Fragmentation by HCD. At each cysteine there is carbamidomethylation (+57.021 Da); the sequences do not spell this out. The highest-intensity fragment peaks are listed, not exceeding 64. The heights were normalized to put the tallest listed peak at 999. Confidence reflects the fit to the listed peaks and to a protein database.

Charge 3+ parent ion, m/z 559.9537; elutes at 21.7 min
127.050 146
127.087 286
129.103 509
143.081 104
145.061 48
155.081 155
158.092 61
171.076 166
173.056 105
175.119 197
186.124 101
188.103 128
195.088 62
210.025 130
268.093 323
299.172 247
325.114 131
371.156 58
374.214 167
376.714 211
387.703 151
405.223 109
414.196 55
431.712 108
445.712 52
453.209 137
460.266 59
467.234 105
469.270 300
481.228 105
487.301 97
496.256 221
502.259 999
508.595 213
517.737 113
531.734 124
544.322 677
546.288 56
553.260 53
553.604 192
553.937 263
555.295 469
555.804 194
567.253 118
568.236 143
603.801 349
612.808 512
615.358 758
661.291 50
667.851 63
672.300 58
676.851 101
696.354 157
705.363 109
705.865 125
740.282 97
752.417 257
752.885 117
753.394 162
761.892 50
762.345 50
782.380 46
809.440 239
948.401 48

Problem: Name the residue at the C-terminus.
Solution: R, that is, arginine.

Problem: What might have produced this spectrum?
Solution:
#1 GDPGKNGDKGHAGLAGAR (99%)

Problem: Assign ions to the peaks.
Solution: {"y1+": 175.119, "y4+": 374.214, "y5+": 487.301, "y6+": 544.322, "y7+": 615.358, "y8+": 752.417, "y8++": 376.714, "y9+": 809.440, "y9++": 405.223, "y10++": 469.270, "y12++": 555.295, "y16++": 753.394, "b2+": 173.056, "y1-NH3+": 158.092, "y12-H2O++": 546.288, "y13-NH3++": 603.801, "y14-NH3++": 667.851, "y15-NH3++": 696.354, "a2+": 145.061, "int. GLAG": 299.172}

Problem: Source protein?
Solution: Collagen alpha-2(I) chain (COL1A2, P08123), residues 502 to 519.

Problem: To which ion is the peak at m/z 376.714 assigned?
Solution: Peak m/z 376.714 -> y8++: the last 8 residues (HAGLAGAR), charge 2+.

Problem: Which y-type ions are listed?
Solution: y1, y4, y5, y6, y7, y8, y9, y10, y12 and y16.

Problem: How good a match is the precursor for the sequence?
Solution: By calculation the m/z is 559.9520, which means an error of +3.0 ppm.